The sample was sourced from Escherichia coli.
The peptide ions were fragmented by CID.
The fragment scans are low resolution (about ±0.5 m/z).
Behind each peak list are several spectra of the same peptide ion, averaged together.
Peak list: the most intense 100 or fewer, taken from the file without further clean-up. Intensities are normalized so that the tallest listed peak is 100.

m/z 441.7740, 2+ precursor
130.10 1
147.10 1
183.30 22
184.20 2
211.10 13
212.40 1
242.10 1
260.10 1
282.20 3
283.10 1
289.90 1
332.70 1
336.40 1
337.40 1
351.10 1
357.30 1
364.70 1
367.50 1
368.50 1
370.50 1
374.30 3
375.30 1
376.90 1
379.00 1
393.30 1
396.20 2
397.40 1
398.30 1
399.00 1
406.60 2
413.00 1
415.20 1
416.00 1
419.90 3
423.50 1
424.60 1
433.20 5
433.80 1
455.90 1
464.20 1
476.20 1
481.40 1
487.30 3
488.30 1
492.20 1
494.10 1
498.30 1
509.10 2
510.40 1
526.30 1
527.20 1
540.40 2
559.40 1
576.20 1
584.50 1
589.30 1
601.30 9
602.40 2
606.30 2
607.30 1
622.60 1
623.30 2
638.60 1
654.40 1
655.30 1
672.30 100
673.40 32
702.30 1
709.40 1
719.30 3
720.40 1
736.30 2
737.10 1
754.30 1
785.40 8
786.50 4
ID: PIANINIK
Estimated probability: 0.99
Modified residues: none
Elemental formula: C40H71N11O11
Theoretical neutral mass: 881.5335 Da
Explained intensity: 79%
Cleavages seen: 5 of 7
Source protein: Glutathione synthetase (gshB, P04425)
Position in protein: 10-17
Species: Escherichia coli
Order taken from the database: N6-K8
Peak labels: 374.30 -> y3, 487.30 -> y4, 601.30 -> y5, 672.30 -> y6, 785.40 -> y7, 211.10 -> b2, 282.20 -> b3, 396.20 -> b4, 719.30 -> b7-NH3, 183.30 -> a2, 375.30 -> y3 M+1, 488.30 -> y4 M+1, 602.40 -> y5 M+1, 673.40 -> y6 M+1, 720.40 -> b7-NH3 M+1, 786.50 -> y7 M+1